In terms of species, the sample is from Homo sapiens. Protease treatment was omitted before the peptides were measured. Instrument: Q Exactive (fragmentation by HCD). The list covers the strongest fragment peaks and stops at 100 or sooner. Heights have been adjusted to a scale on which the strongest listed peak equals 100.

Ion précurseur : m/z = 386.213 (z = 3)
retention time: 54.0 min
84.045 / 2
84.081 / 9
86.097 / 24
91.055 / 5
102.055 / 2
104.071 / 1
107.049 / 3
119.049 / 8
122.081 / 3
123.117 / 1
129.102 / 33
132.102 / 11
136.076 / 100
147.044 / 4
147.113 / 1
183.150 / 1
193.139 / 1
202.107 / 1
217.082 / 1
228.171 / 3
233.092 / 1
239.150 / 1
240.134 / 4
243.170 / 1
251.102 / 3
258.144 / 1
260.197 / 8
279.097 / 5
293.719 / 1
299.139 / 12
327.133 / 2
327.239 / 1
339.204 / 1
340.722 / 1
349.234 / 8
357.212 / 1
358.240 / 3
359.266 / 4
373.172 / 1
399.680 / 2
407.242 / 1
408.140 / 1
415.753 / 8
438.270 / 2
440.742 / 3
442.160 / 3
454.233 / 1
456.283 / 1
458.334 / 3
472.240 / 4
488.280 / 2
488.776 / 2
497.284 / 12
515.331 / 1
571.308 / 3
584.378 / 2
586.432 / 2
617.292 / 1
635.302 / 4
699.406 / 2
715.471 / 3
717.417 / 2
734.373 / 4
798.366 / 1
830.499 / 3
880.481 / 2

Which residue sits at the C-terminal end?
L/I, leucine or isoleucine.

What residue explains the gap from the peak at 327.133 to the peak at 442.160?
For a gap of 115.027, the match is aspartate (D), with residue mass 115.027.

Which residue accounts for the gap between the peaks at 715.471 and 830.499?
Subtraction gives 115.028, which matches the residue mass of aspartate (D) (115.027).

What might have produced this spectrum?
- YYDEKVVKL (99%)

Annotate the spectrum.
m/z 84.045: Imm-E-H2O
m/z 84.081: Imm-K-NH3
m/z 86.097: Imm-L/I
m/z 102.055: Imm-E
m/z 132.102: y1
m/z 136.076: Imm-Y
m/z 228.171: int KV
m/z 240.134: int EK-H2O
m/z 243.170: y2-NH3
m/z 251.102: int YD-CO
m/z 258.144: int EK
m/z 260.197: y2
m/z 279.097: int YD
m/z 293.719: y5²⁺
m/z 299.139: a2
m/z 327.133: b2
m/z 327.239: int KVV
m/z 339.204: int EKV-H2O
m/z 349.234: y6-H2O²⁺
m/z 357.212: int EKV
m/z 358.240: y6²⁺
m/z 359.266: y3
m/z 373.172: int DEK
m/z 407.242: y7-NH3²⁺
m/z 408.140: int YDE
m/z 415.753: y7²⁺
m/z 442.160: b3
m/z 456.283: int EKVV
m/z 458.334: y4
m/z 472.240: int DEKV
m/z 488.280: y8-H2O²⁺
m/z 488.776: y8-NH3²⁺
m/z 497.284: y8²⁺
m/z 586.432: y5
m/z 715.471: y6
m/z 798.366: b6
m/z 830.499: y7

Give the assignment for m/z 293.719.
The identity of the m/z 293.719 peak is y5²⁺: the last 5 residues (KVVKL), charge 2+.

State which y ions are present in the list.
y1, y2, y3, y4, y5, y6, y7 and y8.